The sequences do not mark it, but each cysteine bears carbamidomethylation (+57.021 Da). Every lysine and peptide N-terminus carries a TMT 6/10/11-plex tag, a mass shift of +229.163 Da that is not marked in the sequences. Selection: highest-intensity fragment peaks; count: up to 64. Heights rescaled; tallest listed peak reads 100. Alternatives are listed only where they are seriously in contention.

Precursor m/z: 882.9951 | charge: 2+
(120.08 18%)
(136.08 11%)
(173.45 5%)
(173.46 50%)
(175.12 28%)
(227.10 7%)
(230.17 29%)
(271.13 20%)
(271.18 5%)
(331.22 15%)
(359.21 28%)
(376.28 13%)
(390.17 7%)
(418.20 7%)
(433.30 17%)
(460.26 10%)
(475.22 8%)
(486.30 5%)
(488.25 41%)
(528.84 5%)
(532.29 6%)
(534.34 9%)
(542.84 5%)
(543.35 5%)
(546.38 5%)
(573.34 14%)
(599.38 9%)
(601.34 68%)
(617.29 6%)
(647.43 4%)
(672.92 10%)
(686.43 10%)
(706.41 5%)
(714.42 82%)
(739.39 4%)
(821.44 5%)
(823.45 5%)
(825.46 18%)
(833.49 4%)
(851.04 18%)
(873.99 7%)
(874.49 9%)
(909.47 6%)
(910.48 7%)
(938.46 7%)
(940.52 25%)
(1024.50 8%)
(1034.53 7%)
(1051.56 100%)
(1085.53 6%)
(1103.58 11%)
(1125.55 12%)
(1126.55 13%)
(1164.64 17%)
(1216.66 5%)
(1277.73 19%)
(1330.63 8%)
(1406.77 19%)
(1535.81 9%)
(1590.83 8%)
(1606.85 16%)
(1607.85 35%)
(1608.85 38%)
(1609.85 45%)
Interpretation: EELIPEYLNFIR
Probability: 99%
Alternative assignments: none
PTMs: only the fixed ones
Calculated monoisotopic mass: 1763.9661 Da
Precursor error: +5.4 ppm
Intensity explained: 59%
Cleavages seen: 8 of 11
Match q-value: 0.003
Order taken from the database: P5-E6, N9-I11
Explained peaks:
mz,ion
1051.56,y8+
714.42,b4+
601.34,b3+
488.25,b2+
230.17,tag ion
359.21,b1+
175.12,y1+
940.52,b6+
1406.77,y11+
1277.73,y10+
825.46,y6+
120.08,imm F
1164.64,y9+
331.22,a1+
573.34,a3+
1103.58,b7+
136.08,imm Y
460.26,a2+
686.43,a4+
874.49,precursor-H2O++ iso1
1034.53,y8-NH3+
227.10,int PE
390.17,int PEY
873.99,precursor-H2O++
617.29,int PEYLN
532.29,y4-NH3+
1216.66,b8+
271.18,y2-NH3+

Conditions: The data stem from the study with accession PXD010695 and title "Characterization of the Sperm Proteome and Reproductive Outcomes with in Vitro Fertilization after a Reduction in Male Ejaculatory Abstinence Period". The sample originates from Homo sapiens. The proteins had been digested by trypsin. Fragmentation was carried out by HCD, with Orbitrap Fusion as the instrument.